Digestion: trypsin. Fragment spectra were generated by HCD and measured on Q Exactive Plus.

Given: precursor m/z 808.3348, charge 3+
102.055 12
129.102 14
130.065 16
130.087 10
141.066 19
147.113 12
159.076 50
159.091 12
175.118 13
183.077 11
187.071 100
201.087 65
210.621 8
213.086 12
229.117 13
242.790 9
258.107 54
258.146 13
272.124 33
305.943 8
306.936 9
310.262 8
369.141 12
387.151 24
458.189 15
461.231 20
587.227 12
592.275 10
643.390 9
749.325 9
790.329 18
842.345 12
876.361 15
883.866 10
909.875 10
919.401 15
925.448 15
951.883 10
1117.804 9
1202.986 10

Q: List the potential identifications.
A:
- DAAEAEAWM[Oxidation]GEQELHM[Oxidation]MGQEK (confidence 90%)
- DAAEAEAWM[Oxidation]GEQELHMM[Oxidation]GQEK (confidence 5%)

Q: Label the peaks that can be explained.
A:
147.11,y1+
461.23,y4+
592.28,y5+
876.36,y7+
790.33,y13++
187.07,b2+
258.11,b3+
387.15,b4+
458.19,b5+
587.23,b6+
129.10,y1-H2O+
130.09,y1-NH3+
258.15,y2-H2O+
925.45,y8-CH4SO+
909.88,y15-H2O++
369.14,b4-H2O+
159.08,a2+
183.08,internal AE-H2O
201.09,internal AE
272.12,internal AAE
102.06,immonium E
159.09,immonium W

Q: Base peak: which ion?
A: m/z 187.071 corresponds to b2+, i.e. the first 2 residues (DA), charge 1+.

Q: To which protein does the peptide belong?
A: Spectrin beta chain, non-erythrocytic 2 (SPTBN2, O15020), residues 1596 to 1616.